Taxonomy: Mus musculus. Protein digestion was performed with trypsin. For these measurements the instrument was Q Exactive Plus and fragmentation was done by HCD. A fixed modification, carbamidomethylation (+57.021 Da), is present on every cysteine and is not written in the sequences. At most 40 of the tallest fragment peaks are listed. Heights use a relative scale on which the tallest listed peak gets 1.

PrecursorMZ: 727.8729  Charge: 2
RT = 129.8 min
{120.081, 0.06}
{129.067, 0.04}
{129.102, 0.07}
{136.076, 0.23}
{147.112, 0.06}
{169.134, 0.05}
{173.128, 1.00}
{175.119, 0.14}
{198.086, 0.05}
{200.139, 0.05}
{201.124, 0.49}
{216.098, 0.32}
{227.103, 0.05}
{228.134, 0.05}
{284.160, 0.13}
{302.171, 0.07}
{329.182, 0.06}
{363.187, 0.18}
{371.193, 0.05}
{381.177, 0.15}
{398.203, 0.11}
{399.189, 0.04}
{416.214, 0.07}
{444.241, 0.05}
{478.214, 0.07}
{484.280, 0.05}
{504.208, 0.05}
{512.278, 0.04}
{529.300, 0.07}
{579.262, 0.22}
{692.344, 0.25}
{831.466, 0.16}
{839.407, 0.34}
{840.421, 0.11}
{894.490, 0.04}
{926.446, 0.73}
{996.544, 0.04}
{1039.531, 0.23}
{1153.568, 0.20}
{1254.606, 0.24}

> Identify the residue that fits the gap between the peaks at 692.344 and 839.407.
Observed difference: 147.063. Matching residue: phenylalanine (F). Residue mass: 147.068.

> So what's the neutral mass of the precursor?
The expression (m/z − 1.00728) × 2 evaluates to 1453.731 Da.

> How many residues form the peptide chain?
Number of residues: 13.

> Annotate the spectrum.
147.112 y1 +K, 363.187 y3 +SE, 478.214 y4 +D, 579.262 y5 +T, 692.344 y6 +L, 839.407 y7 +F, 926.446 y8 +S, 1039.531 y9 +L, 1153.568 y10 +N, 201.124 b2 +SL, 302.171 b3 +T, 416.214 b4 +N, 529.300 b5 +L, 129.102 y1-H2O, 284.160 b3-H2O, 398.203 b4-H2O, 399.189 b4-NH3, 173.128 a2, 198.086 internal TN-H2O, 200.139 internal NL-CO, 216.098 internal TN, 228.134 internal NL, 329.182 internal LTN, 120.081 imm F

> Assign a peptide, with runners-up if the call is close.
SLTNLSFLTDSEK
Confidence: 99%

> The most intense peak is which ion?
m/z 173.128 is assigned as a2, that is, the first 2 residues (SL), charge 1+, minus CO.

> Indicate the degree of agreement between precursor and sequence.
The mass error is +0.8 ppm, as the calculated m/z is 727.8723.

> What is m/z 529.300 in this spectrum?
It is b5 at m/z 529.300: the first 5 residues (SLTNL), charge 1+.